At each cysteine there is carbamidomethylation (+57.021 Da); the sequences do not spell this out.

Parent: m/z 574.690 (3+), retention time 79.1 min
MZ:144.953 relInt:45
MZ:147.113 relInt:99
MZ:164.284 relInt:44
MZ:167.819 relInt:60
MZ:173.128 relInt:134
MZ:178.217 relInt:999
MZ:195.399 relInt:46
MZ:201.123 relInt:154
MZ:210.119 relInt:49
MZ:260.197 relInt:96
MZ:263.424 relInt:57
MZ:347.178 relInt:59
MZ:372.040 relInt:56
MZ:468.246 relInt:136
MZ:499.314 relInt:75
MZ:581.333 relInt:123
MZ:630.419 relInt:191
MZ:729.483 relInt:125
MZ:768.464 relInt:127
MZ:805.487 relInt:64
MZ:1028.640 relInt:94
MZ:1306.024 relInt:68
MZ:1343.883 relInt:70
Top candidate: IPEQILGK(+114.04)VSIAVIK
Conf.: 99%
Molecular formula: C79H140N20O22
Explained intensity: 29%
Backbone bonds with an ion: 7 of 14
Protein match: Dual specificity mitogen-activated protein kinase kinase 1 (MAP2K1, Q02750)
Organism: Homo sapiens
Observed mass: 1721.048 Da
Stretches of unproven order: I1-Q4, G7-K8, S10-V13
Annotation: 147.113: y1; 260.197: y2; 468.246: b4; 581.333: b5; 630.419: y6; 729.483: y7; 1028.640: y9

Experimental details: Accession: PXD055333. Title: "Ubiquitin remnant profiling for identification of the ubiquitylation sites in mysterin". Organism(s): Homo sapiens. Conditions of this sample: strain: HEK293T; material: cells; genotype: mysterin RING finger and ATPase mutant (H4014N/K2426A/K2775A) overexpression; extract: K-ε-GG ubiquitin remnant peptide enrichment. Proteins were proteolysed with trypsin. The instrument in this experiment was Orbitrap Fusion Lumos; ions were fragmented by HCD.